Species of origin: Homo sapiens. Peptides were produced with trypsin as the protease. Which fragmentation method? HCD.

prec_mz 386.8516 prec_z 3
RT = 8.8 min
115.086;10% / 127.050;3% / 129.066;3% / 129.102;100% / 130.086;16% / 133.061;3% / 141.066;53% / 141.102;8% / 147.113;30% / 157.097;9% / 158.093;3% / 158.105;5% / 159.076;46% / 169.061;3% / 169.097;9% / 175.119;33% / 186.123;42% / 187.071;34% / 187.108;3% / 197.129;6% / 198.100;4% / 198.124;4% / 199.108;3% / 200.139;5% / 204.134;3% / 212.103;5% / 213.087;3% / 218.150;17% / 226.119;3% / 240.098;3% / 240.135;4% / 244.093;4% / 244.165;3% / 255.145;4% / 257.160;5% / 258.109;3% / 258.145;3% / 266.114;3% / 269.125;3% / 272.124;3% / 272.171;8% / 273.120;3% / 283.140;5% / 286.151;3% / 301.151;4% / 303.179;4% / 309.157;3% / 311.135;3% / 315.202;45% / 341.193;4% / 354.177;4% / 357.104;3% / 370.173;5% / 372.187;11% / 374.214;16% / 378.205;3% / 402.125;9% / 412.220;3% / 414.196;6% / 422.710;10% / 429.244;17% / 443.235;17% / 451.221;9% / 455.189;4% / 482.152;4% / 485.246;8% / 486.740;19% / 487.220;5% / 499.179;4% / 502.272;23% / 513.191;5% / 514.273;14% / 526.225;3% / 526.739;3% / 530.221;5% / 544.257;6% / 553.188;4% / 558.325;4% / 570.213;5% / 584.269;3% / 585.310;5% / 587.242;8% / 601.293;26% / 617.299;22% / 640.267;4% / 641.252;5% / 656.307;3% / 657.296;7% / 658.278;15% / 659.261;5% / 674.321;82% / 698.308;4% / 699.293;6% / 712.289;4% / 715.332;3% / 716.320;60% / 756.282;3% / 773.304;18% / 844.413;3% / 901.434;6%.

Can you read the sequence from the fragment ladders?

With m/z 386.8516 and charge 3+, the precursor has a neutral mass of 1157.533 Da.

y ions, from the C-terminus, starting at water plus a proton (19.018):
y1 147.113: +128.095 = K
y2 218.150: +71.037 = A
y3 315.202: +97.052 = P
y4 429.244: +114.042 = N
y6 601.293: +172.049 = tentatively D + G, order unknown
y7 716.320: +115.027 = D
y8 844.413: +128.093 = K
y9 901.434: +57.021 = G
Taking the last y ion from MH+ leaves 257.11 = tentatively A + W, or E + Q, order unknown

b ladder, read from the N-terminal end, beginning with a proton (1.007):
b(n) 187.071: +186.064 = tentatively W, or A + D, or E + G, order unknown
b(n) 258.109: +71.038 = A

These steps get as far as <gap 186.064>AGKD<gap 172.049>NPAK, leaving the gaps open.

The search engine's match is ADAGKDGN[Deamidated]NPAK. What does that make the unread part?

AD accounts for the 186.064 gap (calc. 186.064).
GN[Deamidated] accounts for the 172.049 gap (calc. 172.048).
The peptide's calculated mass is 1157.531 Da.

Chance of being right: 0.95
Peak identities:
mz,ion
147.113,y1
218.150,y2
315.202,y3
158.105,y3^2
429.244,y4
601.293,y6
301.151,y6^2
716.320,y7
844.413,y8
422.710,y8^2
901.434,y9
451.221,y9^2
486.740,y10^2
544.257,y11^2
187.071,b2
258.109,b3
129.102,y1-H2O
130.086,y1-NH3
200.139,y2-H2O
412.220,y4-NH3
584.269,y6-NH3
698.308,y7-H2O
699.293,y7-NH3
414.196,y8-NH3^2
169.061,b2-H2O
240.098,b3-H2O
712.289,b8-H2O
159.076,a2
244.093,internal-DAG
257.160,internal-AGK
283.140,internal-NPA
372.187,internal-DAGK
402.125,internal-DGN[Deamidated]N